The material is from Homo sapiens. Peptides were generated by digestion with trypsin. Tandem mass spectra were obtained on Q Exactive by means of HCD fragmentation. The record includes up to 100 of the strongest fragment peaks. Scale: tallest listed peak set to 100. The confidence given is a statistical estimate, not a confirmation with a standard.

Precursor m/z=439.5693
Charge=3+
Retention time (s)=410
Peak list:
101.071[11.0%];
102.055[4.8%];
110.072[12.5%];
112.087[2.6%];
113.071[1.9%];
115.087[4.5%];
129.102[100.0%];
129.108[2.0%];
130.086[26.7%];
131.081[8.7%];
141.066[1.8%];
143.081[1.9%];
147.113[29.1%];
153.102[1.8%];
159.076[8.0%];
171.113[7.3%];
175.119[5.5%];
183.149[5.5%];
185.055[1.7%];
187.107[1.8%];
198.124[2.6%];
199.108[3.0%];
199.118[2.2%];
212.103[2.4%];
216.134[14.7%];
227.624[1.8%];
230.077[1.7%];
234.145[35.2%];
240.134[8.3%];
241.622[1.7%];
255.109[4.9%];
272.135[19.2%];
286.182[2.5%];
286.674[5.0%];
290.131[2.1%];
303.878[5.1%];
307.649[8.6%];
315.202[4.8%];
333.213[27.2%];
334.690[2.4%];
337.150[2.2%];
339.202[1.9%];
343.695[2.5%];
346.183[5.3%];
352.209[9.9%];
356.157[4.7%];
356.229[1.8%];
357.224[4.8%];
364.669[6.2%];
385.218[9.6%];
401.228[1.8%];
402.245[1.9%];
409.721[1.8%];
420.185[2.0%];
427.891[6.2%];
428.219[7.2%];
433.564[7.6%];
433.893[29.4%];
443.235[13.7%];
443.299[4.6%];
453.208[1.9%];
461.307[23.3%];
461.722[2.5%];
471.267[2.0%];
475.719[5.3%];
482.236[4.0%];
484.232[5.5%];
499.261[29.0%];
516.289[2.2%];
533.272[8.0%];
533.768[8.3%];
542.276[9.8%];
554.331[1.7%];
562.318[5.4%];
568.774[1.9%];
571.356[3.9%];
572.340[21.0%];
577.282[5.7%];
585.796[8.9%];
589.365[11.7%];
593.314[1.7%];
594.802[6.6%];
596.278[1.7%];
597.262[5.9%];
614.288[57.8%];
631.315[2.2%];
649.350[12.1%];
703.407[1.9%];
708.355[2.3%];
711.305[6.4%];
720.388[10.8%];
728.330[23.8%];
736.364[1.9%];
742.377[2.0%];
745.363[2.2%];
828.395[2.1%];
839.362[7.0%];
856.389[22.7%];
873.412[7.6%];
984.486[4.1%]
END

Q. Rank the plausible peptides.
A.
1. N[Deamidated]RINDNQKVSK (0.99)

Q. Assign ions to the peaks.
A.
y1: 147.113
y2: 234.145
y3: 333.213
y4: 461.307
y5: 589.365
y6: 703.407
y6++: 352.209
y7++: 409.721
y10+++: 401.228
b2: 272.135
b3: 385.218
b4: 499.261
b5: 614.288
b5++: 307.649
b6: 728.330
b6++: 364.669
b7: 856.389
b8: 984.486
b9++: 542.276
b10++: 585.796
y1-H2O: 129.102
y1-NH3: 130.086
y2-H2O: 216.134
y3-H2O: 315.202
y4-H2O: 443.299
y5-H2O: 571.356
y5-NH3: 572.340
y5-H2O++: 286.182
y5-NH3++: 286.674
y6-NH3++: 343.695
b2-NH3: 255.109
b4-NH3: 482.236
b4-NH3++: 241.622
b5-H2O: 596.278
b5-NH3: 597.262
b6-NH3: 711.305
b6-NH3++: 356.157
b7-NH3: 839.362
b7-NH3++: 420.185
b8-NH3++: 484.232
b9-H2O++: 533.272
b9-NH3++: 533.768
b10-NH3++: 577.282
a3: 357.224
a4: 471.267
a7: 828.395
prec-H2O+++: 433.564
prec-NH3+++: 433.893
int VS: 187.107
int ND: 230.077
int QKV: 356.229
imm(Q): 101.071
imm(R-NH3): 112.087